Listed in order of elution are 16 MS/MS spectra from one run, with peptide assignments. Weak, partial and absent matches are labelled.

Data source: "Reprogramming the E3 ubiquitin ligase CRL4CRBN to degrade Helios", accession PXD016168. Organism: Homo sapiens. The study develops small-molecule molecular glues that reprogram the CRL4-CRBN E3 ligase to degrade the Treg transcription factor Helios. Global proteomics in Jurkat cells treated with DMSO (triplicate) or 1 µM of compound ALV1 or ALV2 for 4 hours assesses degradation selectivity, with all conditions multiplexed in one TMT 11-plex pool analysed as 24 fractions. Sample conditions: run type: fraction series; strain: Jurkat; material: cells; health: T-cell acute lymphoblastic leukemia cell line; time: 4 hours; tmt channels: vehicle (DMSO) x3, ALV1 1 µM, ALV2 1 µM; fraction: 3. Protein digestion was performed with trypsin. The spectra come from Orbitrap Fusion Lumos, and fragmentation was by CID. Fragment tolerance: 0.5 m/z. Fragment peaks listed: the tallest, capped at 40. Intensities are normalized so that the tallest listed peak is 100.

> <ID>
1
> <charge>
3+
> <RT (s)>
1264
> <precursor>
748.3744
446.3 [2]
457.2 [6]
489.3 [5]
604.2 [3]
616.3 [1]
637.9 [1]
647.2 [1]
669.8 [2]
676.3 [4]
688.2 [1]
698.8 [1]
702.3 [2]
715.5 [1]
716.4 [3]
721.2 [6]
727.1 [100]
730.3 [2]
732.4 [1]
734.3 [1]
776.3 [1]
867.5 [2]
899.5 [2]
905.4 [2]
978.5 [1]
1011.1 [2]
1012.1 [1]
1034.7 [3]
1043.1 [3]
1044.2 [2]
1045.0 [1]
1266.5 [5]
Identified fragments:
ion	m/z
b4(2+)	489.3
b2-18	716.4
y7	776.3
b11(2+)	899.5
y8	905.4
y11	1266.5
Possible sequences: {"(tmt)-K(tmt)M(ox)QDTMEENSESALR": "medium, 75%", "(tmt)-K(tmt)MQDTM(ox)EENSESALR": "very low, 15%"}

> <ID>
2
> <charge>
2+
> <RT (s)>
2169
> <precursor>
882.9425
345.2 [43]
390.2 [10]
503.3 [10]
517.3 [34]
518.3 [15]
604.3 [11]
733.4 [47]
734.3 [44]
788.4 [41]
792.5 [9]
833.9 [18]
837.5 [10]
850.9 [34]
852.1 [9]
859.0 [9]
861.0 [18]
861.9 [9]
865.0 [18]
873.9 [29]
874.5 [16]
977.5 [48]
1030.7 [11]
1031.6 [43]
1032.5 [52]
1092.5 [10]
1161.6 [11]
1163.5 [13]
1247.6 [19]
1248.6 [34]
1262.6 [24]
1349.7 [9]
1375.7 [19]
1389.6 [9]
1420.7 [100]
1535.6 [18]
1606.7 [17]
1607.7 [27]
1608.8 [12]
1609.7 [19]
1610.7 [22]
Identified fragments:
ion	m/z
b1	345.2
b5	788.4
y5	792.5
parent-18(2+)	873.9
y7	977.5
y8	1092.5
y9	1163.5
y10	1349.7
b11	1389.6
y11	1420.7
Possible sequences: {"(tmt)-N(deam)AWADNANAC(cam)AK(tmt)": "fairly high, 95%"}
Mods: a TMT 6/10/11-plex tag on the N-terminus, deamidation on N1, carbamidomethylation on C10 and a TMT 6/10/11-plex tag on K12 | Elemental formula: C69[13C]8H119N19[15N]2O24S | Residues the ladder does not order: N6-A7, N8-A11

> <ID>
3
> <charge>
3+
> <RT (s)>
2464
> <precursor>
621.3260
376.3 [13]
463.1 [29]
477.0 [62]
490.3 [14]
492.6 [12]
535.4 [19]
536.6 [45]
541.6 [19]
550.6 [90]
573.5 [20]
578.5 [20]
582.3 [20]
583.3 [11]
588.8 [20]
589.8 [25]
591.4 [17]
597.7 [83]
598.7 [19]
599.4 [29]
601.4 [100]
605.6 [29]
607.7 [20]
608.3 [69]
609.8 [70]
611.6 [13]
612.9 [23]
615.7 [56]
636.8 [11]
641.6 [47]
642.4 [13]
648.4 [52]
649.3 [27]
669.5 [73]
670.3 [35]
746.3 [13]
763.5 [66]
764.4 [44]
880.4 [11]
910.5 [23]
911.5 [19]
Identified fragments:
ion	m/z
y1	376.3
b6(2+)	477.0
y2	490.3
b7(2+)	550.6
b3	582.3
y3	591.4
y8(2+)	597.7
b8(2+)	607.7
parent-18(3+)	615.7
b9(2+)	636.8
y4	648.4
y4 iso1	649.3
b4	669.5
b4 iso1	670.3
y5	763.5
y6	910.5
Possible sequences: {"(tmt)-QSHSPWFN(deam)GTNK(tmt)": "high, 98%"}
Mods: a TMT 6/10/11-plex tag on the N-terminus, deamidation on N8 and a TMT 6/10/11-plex tag on K12 | Elemental formula: C78[13C]8H126N20[15N]2O24 | Residues the ladder does not order: Q1-H3, P5-W6

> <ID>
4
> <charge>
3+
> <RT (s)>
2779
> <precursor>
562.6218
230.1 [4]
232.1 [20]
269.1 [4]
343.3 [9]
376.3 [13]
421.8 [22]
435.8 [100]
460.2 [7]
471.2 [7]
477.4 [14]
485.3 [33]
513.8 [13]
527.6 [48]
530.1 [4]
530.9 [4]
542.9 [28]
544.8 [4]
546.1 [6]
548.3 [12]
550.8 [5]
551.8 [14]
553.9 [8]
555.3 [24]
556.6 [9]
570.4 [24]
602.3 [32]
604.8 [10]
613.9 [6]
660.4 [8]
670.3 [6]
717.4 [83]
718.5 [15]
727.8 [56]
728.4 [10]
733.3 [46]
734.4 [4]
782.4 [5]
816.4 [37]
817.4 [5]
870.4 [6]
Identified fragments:
ion	m/z
y2	232.1
b5(2+)	435.8
y4	460.2
y9(2+)	477.4
b6(2+)	485.3
b7(2+)	513.8
y10(2+)	542.9
b8-18(2+)	548.3
y5-18	555.3
parent-18(3+)	556.6
b3	602.3
b9-18(2+)	604.8
b9(2+)	613.9
y6	660.4
b10(2+)	670.3
y7	717.4
y7 iso1	718.5
b11(2+)	727.8
b4	733.3
b4 iso1	734.4
y8	816.4
y8 iso1	817.4
b5	870.4
Possible sequences: {"(tmt)-ENEMHVGSLLN(deam)GR": "high, 99%"}
Mods: a TMT 6/10/11-plex tag on the N-terminus and deamidation on N11 | Elemental formula: C67[13C]4H117N20[15N]O24S | Residues the ladder does not order: E1-E3, S8-L9, G12-R13

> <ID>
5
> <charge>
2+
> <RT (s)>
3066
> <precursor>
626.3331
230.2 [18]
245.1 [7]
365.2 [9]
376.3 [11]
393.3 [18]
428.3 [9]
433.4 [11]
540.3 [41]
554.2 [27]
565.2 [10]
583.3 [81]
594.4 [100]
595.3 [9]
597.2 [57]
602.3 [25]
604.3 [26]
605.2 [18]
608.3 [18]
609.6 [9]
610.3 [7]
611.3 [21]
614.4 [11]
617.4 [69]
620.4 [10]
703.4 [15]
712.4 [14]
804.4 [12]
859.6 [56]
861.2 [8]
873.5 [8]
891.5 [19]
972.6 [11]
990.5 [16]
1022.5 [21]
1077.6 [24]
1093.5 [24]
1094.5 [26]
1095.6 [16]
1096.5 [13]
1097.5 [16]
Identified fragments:
ion	m/z
y2-17	245.1
a1	365.2
b1	393.3
b2	540.3
parent-18(2+)	617.4
b3	703.4
y6	712.4
b4	804.4
y7	859.6
b5-18	873.5
b5	891.5
b6-18	972.6
b6	990.5
b7	1077.6
Possible sequences: {"(tmt)-YFYTSVSR": "high, 99%"}
Mods: a TMT 6/10/11-plex tag on the N-terminus | Elemental formula: C56[13C]4H87N12[15N]O16 | Residues the ladder does not order: none

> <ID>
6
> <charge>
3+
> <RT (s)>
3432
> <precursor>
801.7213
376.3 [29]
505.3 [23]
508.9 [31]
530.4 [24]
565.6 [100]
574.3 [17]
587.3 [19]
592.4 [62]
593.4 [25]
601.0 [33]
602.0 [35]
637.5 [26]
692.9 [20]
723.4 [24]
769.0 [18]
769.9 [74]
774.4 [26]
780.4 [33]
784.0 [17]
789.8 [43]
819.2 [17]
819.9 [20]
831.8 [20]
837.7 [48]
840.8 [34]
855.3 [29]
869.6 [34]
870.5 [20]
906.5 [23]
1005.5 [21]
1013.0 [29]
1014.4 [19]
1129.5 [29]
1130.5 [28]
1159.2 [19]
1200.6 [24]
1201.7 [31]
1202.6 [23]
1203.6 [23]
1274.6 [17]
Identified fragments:
ion	m/z
y1	376.3
y2	505.3
b7(2+)	508.9
b3	574.3
y3	592.4
y3 iso1	593.4
b9(2+)	601.0
y9(2+)	602.0
y10(2+)	637.5
y4	723.4
b5	774.4
b14(2+)	840.8
b17(2+)	1014.4
b8	1129.5
b9	1200.6
Possible sequences: {"(tmt)-ESQEAQNIAGGSMM(ox)MSEK(tmt) at M+1": "fairly high, 85%", "(tmt)-ESQEAQNIAGGSM(ox)MMSEK(tmt) at M+1": "very low, 10%"}
Mods: a TMT 6/10/11-plex tag on the N-terminus, oxidation on M14 and a TMT 6/10/11-plex tag on K18 | Elemental formula: C91[13C]8H166N24[15N]2O36S3 | Residues the ladder does not order: E1-Q3, E4-A5, Q6-N7, G10-M14

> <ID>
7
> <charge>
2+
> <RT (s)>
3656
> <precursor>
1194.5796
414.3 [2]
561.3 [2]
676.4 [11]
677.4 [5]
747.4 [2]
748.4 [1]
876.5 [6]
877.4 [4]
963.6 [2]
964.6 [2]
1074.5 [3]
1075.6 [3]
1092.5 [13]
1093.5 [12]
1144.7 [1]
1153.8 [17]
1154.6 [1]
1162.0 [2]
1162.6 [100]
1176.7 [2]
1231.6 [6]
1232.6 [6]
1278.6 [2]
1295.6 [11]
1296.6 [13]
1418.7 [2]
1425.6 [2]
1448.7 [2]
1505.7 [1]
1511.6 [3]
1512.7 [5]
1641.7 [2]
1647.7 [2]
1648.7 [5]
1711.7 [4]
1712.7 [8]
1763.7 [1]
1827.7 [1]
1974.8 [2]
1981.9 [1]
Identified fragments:
ion	m/z
b2	414.3
b3	561.3
b4	676.4
b4 iso1	677.4
b5	747.4
b5 iso1	748.4
b6	876.5
b6 iso1	877.4
b7	963.6
b7 iso1	964.6
b8-18	1074.5
b8	1092.5
y10-18	1278.6
y10	1296.6
b11	1418.7
b12	1505.7
y12	1512.7
y13	1641.7
y14	1712.7
y16	1974.8
Possible sequences: {"(tmt)-IAFDAESEPNN(deam)SSGSM(ox)EK(tmt)": "low, 55%", "(tmt)-IAFDAESEPN(deam)NSSGSM(ox)EK(tmt)": "very low, 30%", "(tmt)-IAFDAESEPNNSSGSM(ox)EK(tmt) at M+1": "very low, 5%"}

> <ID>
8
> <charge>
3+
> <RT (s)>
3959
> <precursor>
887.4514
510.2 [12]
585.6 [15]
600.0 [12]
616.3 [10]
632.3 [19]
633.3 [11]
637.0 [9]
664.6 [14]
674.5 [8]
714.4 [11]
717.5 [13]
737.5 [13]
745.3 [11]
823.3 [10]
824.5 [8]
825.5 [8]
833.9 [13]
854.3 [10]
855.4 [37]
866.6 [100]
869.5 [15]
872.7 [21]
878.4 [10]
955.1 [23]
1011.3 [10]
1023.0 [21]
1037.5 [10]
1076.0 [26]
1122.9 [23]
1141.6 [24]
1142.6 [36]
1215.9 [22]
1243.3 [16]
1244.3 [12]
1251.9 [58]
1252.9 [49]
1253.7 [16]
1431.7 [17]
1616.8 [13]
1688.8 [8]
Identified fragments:
ion	m/z
y4	510.2
b8(2+)	600.0
b3	616.3
b14(3+)	637.0
b9(2+)	664.6
b15(3+)	674.5
b4 or b16(3+)	717.5
b15(2+)	1011.3
b16(2+)	1076.0
y19(2+)	1122.9
b19(2+)	1243.3
Possible sequences: {"(tmt)-WAETVRPEEVSQEHIETAYR at M+1": "medium, 65%", "(tmt)-WAETVRPEEVSQ(deam)EHIETAYR": "very low, 15%"}

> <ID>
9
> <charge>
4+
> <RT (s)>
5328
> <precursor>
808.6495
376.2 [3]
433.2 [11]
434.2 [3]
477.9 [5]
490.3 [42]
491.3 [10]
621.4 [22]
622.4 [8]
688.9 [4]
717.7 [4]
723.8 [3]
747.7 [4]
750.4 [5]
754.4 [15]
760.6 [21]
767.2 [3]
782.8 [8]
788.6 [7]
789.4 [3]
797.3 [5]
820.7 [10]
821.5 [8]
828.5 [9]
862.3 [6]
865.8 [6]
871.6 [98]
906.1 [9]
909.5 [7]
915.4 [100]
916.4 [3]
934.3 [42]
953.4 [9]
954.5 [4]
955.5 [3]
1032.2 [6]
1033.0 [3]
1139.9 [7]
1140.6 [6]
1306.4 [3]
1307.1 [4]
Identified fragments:
ion	m/z
y1	376.2
y2	433.2
y2 iso1	434.2
y7(2+)	477.9
y3	490.3
y3 iso1	491.3
y4	621.4
y4 iso1	622.4
y5	750.4
b13(2+)	820.7
b21(3+)	828.5
b17(2+)	1032.2
y20-18(2+)	1140.6
Possible sequences: {"(tmt)-SNQLFN(deam)GHGGHIM(ox)PPTQSQFGEMGGK(tmt)": "low, 60%", "(tmt)-SN(deam)QLFNGHGGHIM(ox)PPTQSQFGEMGGK(tmt)": "very low, 10%"}

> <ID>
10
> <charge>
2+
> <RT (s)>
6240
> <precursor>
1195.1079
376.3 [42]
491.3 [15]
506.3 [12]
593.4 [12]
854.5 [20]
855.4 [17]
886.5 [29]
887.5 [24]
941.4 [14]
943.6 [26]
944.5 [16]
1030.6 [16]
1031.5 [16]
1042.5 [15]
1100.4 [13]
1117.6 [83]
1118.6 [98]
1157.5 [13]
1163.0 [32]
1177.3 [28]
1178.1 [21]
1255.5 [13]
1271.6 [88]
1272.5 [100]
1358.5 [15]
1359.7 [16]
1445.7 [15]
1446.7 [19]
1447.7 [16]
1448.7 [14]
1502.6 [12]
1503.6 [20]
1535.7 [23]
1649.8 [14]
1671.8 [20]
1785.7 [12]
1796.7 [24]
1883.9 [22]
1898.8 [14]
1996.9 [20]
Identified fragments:
ion	m/z
y1	376.3
y2	491.3
b2	506.3
b3	593.4
b5	854.5
y6	886.5
b6	941.4
y7	943.6
y7 iso1	944.5
y8	1030.6
b7	1042.5
y9	1117.6
b8	1157.5
b9-17	1255.5
b9	1272.5
b10	1359.7
b11	1446.7
b11 iso1	1447.7
y12	1448.7
b12	1503.6
y13	1535.7
y14	1649.8
b14	1671.8
b15	1785.7
y16	1883.9
b16	1898.8
b17-17	1996.9
Possible sequences: {"(tmt)-IYSFNSTN(deam)DSSGPANLDK(tmt)": "low, 50%", "(tmt)-IYSFNSTNDSSGPAN(deam)LDK(tmt)": "very low, 30%", "(tmt)-IYSFNSTNDSSGPANLDK(tmt) at M+1": "very low, 5%"}

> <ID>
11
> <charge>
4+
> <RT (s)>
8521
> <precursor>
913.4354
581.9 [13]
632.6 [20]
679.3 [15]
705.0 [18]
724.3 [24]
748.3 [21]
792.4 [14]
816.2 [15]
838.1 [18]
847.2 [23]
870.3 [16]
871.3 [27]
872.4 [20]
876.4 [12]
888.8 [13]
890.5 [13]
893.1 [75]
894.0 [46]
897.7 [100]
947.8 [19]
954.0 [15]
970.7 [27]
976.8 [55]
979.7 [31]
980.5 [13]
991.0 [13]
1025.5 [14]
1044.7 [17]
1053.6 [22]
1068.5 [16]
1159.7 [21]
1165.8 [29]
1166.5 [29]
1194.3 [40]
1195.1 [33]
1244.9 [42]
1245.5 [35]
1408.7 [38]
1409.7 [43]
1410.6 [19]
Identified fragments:
ion	m/z
b8(2+)	581.9
b9(2+)	632.6
y7	679.3
y13(2+)	705.0
b4	724.3
y8	792.4
y15-18(2+)	838.1
y15(2+)	847.2
b5	871.3
y24(3+)	876.4
b23(3+)	954.0
y27(3+)	976.8
b16(2+)	979.7
b7	1025.5
b17(2+)	1053.6
y10	1068.5
b30(3+)	1159.7
y21(2+)	1166.5
y22(2+)	1194.3
y23(2+)	1244.9
y13	1408.7
Possible sequences: {"(tmt)-M(ox)MSEFPGHTGPVN(deam)VVEFHPNEYLLASGSSDR": "low, 60%", "(tmt)-M(ox)MSEFPGHTGPVNVVEFHPN(deam)EYLLASGSSDR": "very low, 5%", "(tmt)-M(ox)MSEFPGHTGPVNVVEFHPNEYLLASGSSDR at M+1": "very low, 5%"}

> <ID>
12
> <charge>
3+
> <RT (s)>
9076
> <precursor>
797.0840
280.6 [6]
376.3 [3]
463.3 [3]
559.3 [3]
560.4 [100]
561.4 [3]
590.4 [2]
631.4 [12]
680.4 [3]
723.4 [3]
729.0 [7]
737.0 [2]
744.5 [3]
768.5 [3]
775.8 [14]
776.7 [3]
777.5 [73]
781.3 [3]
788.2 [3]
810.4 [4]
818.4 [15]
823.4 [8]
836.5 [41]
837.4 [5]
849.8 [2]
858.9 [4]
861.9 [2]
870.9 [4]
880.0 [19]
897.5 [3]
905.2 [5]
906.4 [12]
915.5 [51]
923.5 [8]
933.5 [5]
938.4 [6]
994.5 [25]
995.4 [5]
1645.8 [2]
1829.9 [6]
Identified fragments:
ion	m/z
y3(2+)	280.6
y1	376.3
y2	463.3
y3	560.4
y3 iso1	561.4
b5-18	590.4
y4	631.4
y10(2+)	680.4
b6	723.4
y11(2+)	729.0
y5	744.5
y12-18(2+)	768.5
y12(2+)	777.5
b7-18	818.4
b14(2+)	823.4
b7	836.5
b7 iso1	837.4
b15-18(2+)	870.9
b15(2+)	880.0
b16-18(2+)	906.4
b16(2+) or b8-18	915.5
b8	933.5
b14	1645.8
b16	1829.9
Possible sequences: {"TTYLEDLPPPPEYELAPSK(tmt)": "high, 99%"}
Mods: a TMT 6/10/11-plex tag on K19 | Elemental formula: C108[13C]4H170N21[15N]O35 | Residues the ladder does not order: T1-D6, P10-E14

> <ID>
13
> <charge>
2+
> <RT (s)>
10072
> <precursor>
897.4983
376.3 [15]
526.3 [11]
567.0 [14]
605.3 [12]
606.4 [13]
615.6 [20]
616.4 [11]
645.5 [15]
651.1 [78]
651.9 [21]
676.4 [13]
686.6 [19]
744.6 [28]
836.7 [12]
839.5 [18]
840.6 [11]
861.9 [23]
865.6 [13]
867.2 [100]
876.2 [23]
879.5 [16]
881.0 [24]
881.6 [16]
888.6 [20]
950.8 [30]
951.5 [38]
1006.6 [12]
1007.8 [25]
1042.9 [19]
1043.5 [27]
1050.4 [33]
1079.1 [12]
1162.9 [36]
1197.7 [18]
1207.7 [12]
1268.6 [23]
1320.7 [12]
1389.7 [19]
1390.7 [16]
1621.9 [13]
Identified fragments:
ion	m/z
y1	376.3
y4	645.5
y5	744.6
parent-18(2+)	888.6
y7	1006.6
b6	1050.4
y9	1320.7
Possible sequences: {"(tmt)-EN(deam)QWFDVGVIK(tmt)": "low, 40%"}

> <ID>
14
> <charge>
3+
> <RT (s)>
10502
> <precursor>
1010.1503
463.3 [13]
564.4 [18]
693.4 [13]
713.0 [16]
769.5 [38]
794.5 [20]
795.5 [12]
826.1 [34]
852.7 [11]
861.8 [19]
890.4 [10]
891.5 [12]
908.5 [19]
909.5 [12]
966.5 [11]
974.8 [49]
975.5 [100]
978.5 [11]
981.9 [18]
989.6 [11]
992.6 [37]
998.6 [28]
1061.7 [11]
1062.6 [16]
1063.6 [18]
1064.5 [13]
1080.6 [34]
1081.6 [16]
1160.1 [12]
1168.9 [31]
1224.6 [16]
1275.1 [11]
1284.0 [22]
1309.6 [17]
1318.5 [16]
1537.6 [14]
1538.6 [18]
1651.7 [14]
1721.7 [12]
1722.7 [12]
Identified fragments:
ion	m/z
y2	463.3
y3	564.4
y4	693.4
b11(2+)	713.0
b12(2+)	769.5
y5	794.5
y5 iso1	795.5
b13(2+)	826.1
b14(2+)	861.8
y6-18	890.4
y6-17	891.5
y6	908.5
y6 iso1	909.5
b16(2+)	974.8
y8-18	1062.6
y8-17	1063.6
y8	1080.6
y8 iso1	1081.6
b20(2+)	1168.9
b22(2+)	1284.0
b10	1309.6
b12	1537.6
b14	1721.7
b14 iso1	1722.7
Possible sequences: {"(tmt)-N(deam)DDDSSEAMNDILAQVATNTETSK(tmt)": "low, 55%", "(tmt)-NDDDSSEAMN(deam)DILAQVATNTETSK(tmt)": "very low, 30%"}

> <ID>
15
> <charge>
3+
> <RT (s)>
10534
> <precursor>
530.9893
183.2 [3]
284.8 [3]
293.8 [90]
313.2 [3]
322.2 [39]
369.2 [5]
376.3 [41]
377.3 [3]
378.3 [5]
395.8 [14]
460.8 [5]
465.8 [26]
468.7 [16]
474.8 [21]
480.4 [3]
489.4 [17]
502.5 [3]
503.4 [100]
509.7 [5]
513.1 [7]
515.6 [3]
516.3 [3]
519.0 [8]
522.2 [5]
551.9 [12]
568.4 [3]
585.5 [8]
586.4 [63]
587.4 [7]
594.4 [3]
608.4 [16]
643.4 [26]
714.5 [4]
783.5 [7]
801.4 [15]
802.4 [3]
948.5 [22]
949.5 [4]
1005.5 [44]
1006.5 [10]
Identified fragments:
ion	m/z
y3(2+)	293.8
y4(2+)	322.2
y1	376.3
y1 iso1	377.3
y5(2+)	395.8
b6-18(2+)	465.8
b6(2+)	474.8
y2	489.4
b7(2+)	503.4
b3	585.5
y3	586.4
y3 iso1	587.4
y4	643.4
b4	714.5
b5-18	783.5
b5	801.4
b5 iso1	802.4
b6	948.5
b6 iso1	949.5
b7	1005.5
Possible sequences: {"(tmt)-ELLT(fo)SFGPLK(tmt)": "medium, 70%", "(tmt)-ELLTS(fo)FGPLK(tmt)": "very low, 20%"}

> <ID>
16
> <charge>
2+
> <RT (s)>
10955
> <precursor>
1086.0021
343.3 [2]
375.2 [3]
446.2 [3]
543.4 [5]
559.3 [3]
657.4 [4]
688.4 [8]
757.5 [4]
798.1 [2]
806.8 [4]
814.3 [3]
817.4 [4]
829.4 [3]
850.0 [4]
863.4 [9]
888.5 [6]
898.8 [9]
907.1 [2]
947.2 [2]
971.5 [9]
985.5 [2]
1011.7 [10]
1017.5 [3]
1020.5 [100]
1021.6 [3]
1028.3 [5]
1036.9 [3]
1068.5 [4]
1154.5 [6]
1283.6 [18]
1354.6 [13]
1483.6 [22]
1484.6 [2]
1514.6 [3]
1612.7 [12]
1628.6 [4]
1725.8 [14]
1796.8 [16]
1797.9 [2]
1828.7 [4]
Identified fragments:
ion	m/z
b1	343.3
y3	375.2
y4	446.2
b3	543.4
y5	559.3
b4	657.4
y6	688.4
y7	817.4
b6	829.4
y8	888.5
b8-98	985.5
y9	1017.5
b17(2+)	1020.5
b9	1154.5
b10	1283.6
b11	1354.6
b12	1483.6
b12 iso1	1484.6
y14	1514.6
b13	1612.7
y15	1628.6
b14	1725.8
b15	1796.8
b15 iso1	1797.9
y17	1828.7
Possible sequences: {"(tmt)-ITVNGDS(ph)SAEAEELANEI": "low, 60%", "(tmt)-ITVNGDSS(ph)AEAEELANEI": "very low, 35%"}